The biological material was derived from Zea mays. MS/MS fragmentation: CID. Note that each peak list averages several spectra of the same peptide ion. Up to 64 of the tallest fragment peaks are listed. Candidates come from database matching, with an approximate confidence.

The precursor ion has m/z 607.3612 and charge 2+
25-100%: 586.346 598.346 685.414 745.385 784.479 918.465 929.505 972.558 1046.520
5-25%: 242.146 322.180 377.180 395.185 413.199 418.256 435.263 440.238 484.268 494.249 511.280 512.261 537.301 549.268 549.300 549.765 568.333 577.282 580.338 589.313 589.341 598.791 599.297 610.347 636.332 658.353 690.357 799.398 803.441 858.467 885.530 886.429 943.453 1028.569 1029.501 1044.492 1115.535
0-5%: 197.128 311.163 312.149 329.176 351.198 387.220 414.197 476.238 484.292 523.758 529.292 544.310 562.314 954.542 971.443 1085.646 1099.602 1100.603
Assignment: QLSTVVPASIAK (secure)
Formula: C54H96N14O17 | Monoisotopic mass: 1212.7078 Da | Residues the ladder does not order: P7-A8, S9-K12
Ion assignments: internal-VP (197.128), b2 (242.146), b3-H2O (311.163), b3-NH3 (312.149), b3 (329.176), internal-STVV (387.220), b4-NH3 (413.199), y4 (418.256), internal-PASIA (440.238), b5-H2O (511.280), b5-NH3 (512.261), b5 (529.292), y6-H2O (568.333), y6 (586.346), parent-H2O^2 (598.346), b6-H2O (610.347), y7 (685.414), y8 (784.479), y9 (885.530), y10-H2O (954.542), y10 (972.558), y11 (1085.646)